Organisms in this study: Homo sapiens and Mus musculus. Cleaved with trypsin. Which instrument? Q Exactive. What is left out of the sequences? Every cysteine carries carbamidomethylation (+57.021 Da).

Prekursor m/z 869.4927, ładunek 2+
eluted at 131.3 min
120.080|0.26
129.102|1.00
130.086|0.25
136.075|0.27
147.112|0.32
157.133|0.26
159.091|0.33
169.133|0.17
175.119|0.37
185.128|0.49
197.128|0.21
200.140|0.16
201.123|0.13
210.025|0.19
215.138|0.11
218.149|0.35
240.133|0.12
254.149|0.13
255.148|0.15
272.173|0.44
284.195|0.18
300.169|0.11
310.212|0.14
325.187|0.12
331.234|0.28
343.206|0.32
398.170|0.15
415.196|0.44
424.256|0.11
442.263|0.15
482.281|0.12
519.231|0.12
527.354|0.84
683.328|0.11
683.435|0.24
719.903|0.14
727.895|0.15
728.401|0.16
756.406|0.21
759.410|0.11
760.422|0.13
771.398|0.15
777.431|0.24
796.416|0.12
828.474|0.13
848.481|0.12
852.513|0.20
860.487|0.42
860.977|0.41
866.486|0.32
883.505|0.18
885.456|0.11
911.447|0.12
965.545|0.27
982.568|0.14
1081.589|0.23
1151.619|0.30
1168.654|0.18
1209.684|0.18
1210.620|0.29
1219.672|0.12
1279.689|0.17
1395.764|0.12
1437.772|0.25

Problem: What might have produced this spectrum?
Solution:
1. ALVSAQWVAEALRAPR: 99%

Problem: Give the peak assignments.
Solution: b2 = 185.128, y2 = 272.173, p-H2O++ = 860.487, p-NH3++ = 860.977, y1 = 175.119, imm W = 159.091, y3 = 343.206, y8-NH3 = 866.486, y10-NH3 = 1151.619, y9-NH3 = 965.545, a2 = 157.133, y13-NH3 = 1437.772, y14++ = 777.431, y6 = 683.435, b7 = 756.406, b3 = 284.195, y8 = 883.505, y10 = 1168.654, y11-NH3 = 1279.689, a7 = 728.401, y13++ = 727.895, y2-NH3 = 255.148, b5 = 442.263, y9 = 982.568, b13 = 1395.764, y4-NH3 = 482.281, b5-H2O = 424.256

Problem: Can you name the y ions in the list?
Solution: y1, y2, y3, y6, y8, y9, y10, y13 and y14.

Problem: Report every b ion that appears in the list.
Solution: b2, b3, b5, b7 and b13.

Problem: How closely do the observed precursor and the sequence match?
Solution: With a calculated m/z of 869.4916, the error comes to +1.3 ppm.